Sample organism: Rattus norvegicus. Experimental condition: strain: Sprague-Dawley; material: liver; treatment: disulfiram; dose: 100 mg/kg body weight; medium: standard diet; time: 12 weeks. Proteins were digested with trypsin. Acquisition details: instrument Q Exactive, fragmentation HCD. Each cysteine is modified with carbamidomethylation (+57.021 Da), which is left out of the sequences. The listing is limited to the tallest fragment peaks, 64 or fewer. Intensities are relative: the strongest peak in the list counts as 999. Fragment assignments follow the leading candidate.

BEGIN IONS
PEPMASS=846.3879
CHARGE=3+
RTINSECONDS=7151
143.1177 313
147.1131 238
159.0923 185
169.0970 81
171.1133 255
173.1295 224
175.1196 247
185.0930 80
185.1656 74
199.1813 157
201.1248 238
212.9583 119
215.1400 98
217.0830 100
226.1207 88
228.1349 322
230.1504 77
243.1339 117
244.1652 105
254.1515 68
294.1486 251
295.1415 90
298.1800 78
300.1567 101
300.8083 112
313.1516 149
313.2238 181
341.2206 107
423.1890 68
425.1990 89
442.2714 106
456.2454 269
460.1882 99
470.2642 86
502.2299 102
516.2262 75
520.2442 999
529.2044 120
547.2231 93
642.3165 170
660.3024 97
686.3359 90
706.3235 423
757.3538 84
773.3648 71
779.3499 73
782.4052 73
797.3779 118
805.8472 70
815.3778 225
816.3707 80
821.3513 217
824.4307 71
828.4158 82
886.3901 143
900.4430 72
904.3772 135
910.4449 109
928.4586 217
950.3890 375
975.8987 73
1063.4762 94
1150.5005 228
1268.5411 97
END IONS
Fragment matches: [(147.1131, "y(1)"), (294.1486, "y(2)"), (423.1890, "y(3)"), (520.2442, "y(4)"), (706.3235, "y(5)"), (821.3513, "y(6)"), (950.3890, "y(7)"), (1063.4762, "y(8)"), (1150.5005, "y(9)"), (171.1133, "b(2)"), (228.1349, "b(3)"), (341.2206, "b(4)"), (470.2642, "b(5)"), (686.3359, "b(7)"), (815.3778, "b(8)"), (928.4586, "b(9)"), (230.1504, "y(2)-64"), (456.2454, "y(4)-64"), (502.2299, "y(4)-18"), (757.3538, "y(6)-64"), (886.3901, "y(7)-64"), (910.4449, "b(9)-18"), (143.1177, "a(2)"), (313.2238, "a(4)"), (173.1295, "int. SI-28"), (185.0930, "int. PS"), (201.1248, "int. SI"), (215.1400, "int. LE-28"), (217.0830, "int. ES"), (243.1339, "int. LE"), (295.1415, "int. PSQ-18"), (300.1567, "int. GLE"), (313.1516, "int. PSQ"), (460.1882, "int. PSQM[Oxidation]"), (660.3024, "int. PSQM[Oxidation]SI"), (159.0923, "imm W")]
Sequence: GLGLESEELPSQM[Oxidation]SIEDWPEM[Oxidation]K (99%)
Modifications: oxidation on M13 and oxidation on M21; Formula: C108H169N25O41S2; Precursor error: +2.7 ppm; Bond coverage: 16 of 21; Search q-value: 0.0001; Protein: Alpha-methylacyl-CoA racemase (Amacr, P70473); Protein's organism: Rattus norvegicus; Neutral mass: 2536.142 Da